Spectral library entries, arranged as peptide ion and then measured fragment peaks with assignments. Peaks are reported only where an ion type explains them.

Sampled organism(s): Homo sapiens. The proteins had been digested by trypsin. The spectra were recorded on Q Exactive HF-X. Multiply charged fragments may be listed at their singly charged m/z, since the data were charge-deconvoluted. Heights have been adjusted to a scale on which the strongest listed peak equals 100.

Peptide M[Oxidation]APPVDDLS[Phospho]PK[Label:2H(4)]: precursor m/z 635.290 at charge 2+
219.080|11% "b2+"
230.180|2% "y2-H2O+"
248.191|8% "y2+"
252.134|4% "b3-CH4SO+"
294.182|2% "int. PPV"
316.133|3% "b3+"
317.213|1% "y3-H3PO4+"
409.209|4% "int. PPVD"
427.181|2% "int. PVDD"
430.296|8% "y4-H3PO4+"
524.236|9% "int. PPVDD"
528.275|2% "y4+"
545.325|3% "y5-H3PO4+"
637.320|1% "int. PPVDDL"
643.298|3% "y5+"
660.348|4% "y6-H3PO4+"
856.474|35% "y8-H3PO4+"
953.527|100% "y9-H3PO4+"
1024.565|2% "y10-H3PO4+"
1033.486|2% "y9-H2O+"
1051.501|68% "y9+"
Probability: 99%